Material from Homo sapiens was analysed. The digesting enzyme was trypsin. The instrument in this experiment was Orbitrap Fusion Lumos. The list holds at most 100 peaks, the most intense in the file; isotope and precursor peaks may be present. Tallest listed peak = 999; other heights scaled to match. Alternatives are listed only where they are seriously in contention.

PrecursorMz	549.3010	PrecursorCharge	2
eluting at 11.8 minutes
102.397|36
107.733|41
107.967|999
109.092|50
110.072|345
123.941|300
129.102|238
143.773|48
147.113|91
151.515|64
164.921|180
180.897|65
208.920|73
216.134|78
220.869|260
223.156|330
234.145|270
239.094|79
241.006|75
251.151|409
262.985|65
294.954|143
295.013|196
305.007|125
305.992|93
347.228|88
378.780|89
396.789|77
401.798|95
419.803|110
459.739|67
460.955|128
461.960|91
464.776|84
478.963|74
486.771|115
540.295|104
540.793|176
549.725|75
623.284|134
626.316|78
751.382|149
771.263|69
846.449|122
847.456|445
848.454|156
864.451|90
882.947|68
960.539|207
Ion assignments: 147.11 [y1] | 234.15 [y2] | 347.23 [y3] | 847.46 [y7] | 960.54 [y8] | 251.15 [b2] | 623.28 [b5] | 751.38 [b6] | 864.45 [b7] | 129.10 [y1-H2O] | 216.13 [y2-H2O] | 846.45 [b7-H2O] | 223.16 [a2] | 540.30 [prec-H2O^2+] | 540.79 [prec-NH3^2+] | 110.07 [imm(H)] | 848.45 [y7 13C]
Putative IDs: {"HLEENKISK": "99%"}
Modifications: none
Formula: C47H80N14O16
Calculated mass: 1096.5877 Da
Matched intensity: 46%
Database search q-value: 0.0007
From protein: E3 ubiquitin-protein ligase TTC3 (TTC3, P53804)
Stretches of unproven order: E3-N5